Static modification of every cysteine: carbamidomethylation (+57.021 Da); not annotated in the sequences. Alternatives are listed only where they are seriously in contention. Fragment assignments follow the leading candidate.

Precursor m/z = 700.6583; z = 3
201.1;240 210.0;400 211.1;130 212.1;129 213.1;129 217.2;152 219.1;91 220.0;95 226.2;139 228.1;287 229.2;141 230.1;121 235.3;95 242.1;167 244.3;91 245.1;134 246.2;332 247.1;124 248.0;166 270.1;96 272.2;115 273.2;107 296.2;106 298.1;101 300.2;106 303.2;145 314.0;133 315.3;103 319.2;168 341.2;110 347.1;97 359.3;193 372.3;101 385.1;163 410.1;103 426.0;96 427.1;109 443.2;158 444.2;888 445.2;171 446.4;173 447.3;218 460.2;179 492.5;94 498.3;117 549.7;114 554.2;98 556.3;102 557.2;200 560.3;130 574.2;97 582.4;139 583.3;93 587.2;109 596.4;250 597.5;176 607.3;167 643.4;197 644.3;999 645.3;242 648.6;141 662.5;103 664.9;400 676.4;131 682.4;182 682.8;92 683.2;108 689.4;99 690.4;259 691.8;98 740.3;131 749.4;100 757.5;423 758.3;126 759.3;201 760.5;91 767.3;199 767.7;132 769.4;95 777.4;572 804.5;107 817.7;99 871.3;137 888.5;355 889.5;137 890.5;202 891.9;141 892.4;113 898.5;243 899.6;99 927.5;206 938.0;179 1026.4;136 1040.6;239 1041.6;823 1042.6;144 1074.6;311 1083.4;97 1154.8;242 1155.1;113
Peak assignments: y3 347.1, y4 444.2, y6 644.3, y7 757.5, y8 888.5, y10 1074.6, b6 607.3, b7 767.3, b8 898.5, b9 1026.4, b10 1083.4, y2-H2O 272.2, b7-H2O 749.4, y4 isotope 445.2, y6 isotope 645.3, y7 isotope 758.3, y8 isotope 889.5, b8 isotope 899.6
Call: IHGLADCMQGEMISLPGN(deam)R
Match probability: 95%
Neutral mass: 2098.953 Da

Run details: Cleaved with trypsin. Frag. method: HCD. Low-resolution MS/MS; allow 0.5 m/z on fragment masses.